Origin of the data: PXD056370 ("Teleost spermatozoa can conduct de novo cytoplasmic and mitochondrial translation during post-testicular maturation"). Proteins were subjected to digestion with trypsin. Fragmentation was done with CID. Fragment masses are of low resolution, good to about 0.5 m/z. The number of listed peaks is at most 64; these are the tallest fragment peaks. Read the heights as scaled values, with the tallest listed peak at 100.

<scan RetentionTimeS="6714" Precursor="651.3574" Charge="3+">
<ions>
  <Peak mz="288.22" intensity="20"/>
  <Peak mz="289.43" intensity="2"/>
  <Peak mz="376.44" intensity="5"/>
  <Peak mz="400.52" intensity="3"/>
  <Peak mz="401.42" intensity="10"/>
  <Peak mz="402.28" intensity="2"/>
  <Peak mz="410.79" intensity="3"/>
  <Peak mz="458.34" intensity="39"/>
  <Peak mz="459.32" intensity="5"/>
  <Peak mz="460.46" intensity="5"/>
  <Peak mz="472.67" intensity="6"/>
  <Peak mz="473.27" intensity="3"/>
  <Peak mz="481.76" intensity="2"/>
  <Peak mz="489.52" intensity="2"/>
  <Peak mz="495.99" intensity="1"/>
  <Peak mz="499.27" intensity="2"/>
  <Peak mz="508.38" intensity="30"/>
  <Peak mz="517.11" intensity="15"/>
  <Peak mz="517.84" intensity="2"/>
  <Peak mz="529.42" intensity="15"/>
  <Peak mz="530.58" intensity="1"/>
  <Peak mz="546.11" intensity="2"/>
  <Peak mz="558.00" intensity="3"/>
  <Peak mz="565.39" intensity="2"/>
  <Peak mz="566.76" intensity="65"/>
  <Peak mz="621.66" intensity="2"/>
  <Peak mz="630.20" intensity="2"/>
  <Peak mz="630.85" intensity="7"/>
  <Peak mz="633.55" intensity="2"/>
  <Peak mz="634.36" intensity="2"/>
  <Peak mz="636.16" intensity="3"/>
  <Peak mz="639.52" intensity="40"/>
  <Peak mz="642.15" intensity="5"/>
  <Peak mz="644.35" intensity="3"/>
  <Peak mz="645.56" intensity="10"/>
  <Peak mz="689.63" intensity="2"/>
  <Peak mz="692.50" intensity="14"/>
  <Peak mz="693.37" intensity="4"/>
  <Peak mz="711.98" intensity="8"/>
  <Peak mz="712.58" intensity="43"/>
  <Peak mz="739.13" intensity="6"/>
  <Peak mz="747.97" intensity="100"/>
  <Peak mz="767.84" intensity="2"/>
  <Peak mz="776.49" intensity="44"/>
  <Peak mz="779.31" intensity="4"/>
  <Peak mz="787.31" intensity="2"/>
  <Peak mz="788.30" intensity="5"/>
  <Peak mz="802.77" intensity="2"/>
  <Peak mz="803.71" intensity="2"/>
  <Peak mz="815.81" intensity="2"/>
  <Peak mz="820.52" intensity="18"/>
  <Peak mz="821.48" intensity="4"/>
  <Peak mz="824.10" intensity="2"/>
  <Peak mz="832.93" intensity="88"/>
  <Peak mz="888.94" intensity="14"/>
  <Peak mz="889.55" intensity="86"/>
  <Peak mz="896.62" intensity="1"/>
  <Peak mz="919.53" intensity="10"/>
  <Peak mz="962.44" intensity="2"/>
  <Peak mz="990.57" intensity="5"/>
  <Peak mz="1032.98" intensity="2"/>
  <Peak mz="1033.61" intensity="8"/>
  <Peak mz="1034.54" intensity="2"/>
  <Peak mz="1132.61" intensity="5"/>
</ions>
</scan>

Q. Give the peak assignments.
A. 288.22 [y_2]; 401.42 [y_3]; 402.28 [y_3+i]; 410.79 [y_7²⁺]; 458.34 [y_4]; 459.32 [y_4+i]; 460.46 [y_8²⁺]; 508.38 [b_8-H2O²⁺]; 517.11 [b_8²⁺]; 529.42 [y_5]; 530.58 [y_5+i]; 558.00 [b_9-H2O²⁺]; 566.76 [b_9²⁺]; 630.85 [b_10²⁺]; 645.56 [parent-H2O³⁺]; 692.50 [y_6]; 693.37 [y_6+i]; 712.58 [b_11²⁺]; 739.13 [b_12-H2O²⁺]; 747.97 [b_12²⁺]; 776.49 [b_13²⁺]; 820.52 [y_7]; 821.48 [y_7+i]; 824.10 [b_14-H2O²⁺]; 832.93 [b_14²⁺]; 889.55 [b_15²⁺]; 919.53 [y_8]; 962.44 [b_7]; 990.57 [y_9]; 1033.61 [b_8]; 1034.54 [b_8+i]; 1132.61 [b_9]

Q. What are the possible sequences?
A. [+229.1629]-TTLDNSTAVQYAGLLR, 0.99

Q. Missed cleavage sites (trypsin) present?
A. The peptide contains none.

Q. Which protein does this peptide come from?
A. Dynein light chain roadblock (DYNLRB2, A0A671YC03), residues 32 to 47.